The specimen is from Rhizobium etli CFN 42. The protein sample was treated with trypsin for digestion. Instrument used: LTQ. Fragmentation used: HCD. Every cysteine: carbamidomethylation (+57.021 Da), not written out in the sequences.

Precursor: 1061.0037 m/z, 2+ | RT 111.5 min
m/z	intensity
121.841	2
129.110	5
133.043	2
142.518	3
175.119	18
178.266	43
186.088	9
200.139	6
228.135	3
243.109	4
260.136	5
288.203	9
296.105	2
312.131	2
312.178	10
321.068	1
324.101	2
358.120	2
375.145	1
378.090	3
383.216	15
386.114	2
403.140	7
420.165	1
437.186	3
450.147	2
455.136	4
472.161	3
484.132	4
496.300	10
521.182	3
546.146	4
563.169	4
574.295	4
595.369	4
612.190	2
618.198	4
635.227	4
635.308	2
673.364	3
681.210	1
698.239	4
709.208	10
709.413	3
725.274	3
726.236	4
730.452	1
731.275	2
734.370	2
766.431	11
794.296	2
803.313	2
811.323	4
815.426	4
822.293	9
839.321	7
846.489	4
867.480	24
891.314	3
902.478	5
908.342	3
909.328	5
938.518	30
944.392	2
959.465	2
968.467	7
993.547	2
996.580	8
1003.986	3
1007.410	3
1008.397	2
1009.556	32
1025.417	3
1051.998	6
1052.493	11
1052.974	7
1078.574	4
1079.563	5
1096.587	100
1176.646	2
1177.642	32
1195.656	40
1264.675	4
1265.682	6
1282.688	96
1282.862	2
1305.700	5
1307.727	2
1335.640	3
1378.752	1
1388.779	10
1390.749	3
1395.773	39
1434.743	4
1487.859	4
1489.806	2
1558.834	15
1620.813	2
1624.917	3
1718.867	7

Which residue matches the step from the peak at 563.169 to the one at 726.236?
The residue mass of tyrosine (Y) is 163.063, which matches the gap of 163.067.

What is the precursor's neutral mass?
2119.993 Da. Working: subtract the proton mass 1.00728 from the m/z, then multiply by 2.

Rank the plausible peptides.
#1 NAGCCYLSVSAATGNVLAHR, almost certain, 99%

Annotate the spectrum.
  133.043 imm C(cam)
  175.119 y1
  186.088 b2
  243.109 b3
  296.105 internal CY-CO
  312.178 y2
  321.068 internal CC
  324.101 internal CY
  375.145 a4
  378.090 internal GCC
  383.216 y3
  386.114 b4-NH3
  403.140 b4
  437.186 internal CYL
  484.132 internal CCY
  496.300 y4
  546.146 b5-NH3
  563.169 b5
  595.369 y5
  698.239 a6
  709.208 b6-NH3
  709.413 y6
  726.236 b6
  766.431 y7
  811.323 a7
  822.293 b7-NH3
  839.321 b7
  867.480 y8
  908.342 b8-H2O
  909.328 b8-NH3
  938.518 y9
  959.465 y18-H2O 2+
  968.467 y18 2+
  1003.986 y19 2+
  1007.410 b9-H2O
  1008.397 b9-NH3
  1009.556 y10
  1025.417 b9
  1051.998 parent-H2O 2+
  1052.493 parent-NH3 2+
  1078.574 y11-H2O
  1079.563 y11-NH3
  1096.587 y11
  1177.642 y12-H2O
  1195.656 y12
  1264.675 y13-H2O
  1265.682 y13-H2O 13C
  1282.688 y13
  1378.752 y14-NH3
  1395.773 y14
  1558.834 y15
  1718.867 y16

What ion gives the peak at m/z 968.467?
m/z 968.467 represents y18 2+, namely the last 18 residues (GCCYLSVSAATGNVLAHR), charge 2+.

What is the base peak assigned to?
m/z 1096.587 corresponds to y11, i.e. the last 11 residues (SAATGNVLAHR), charge 1+.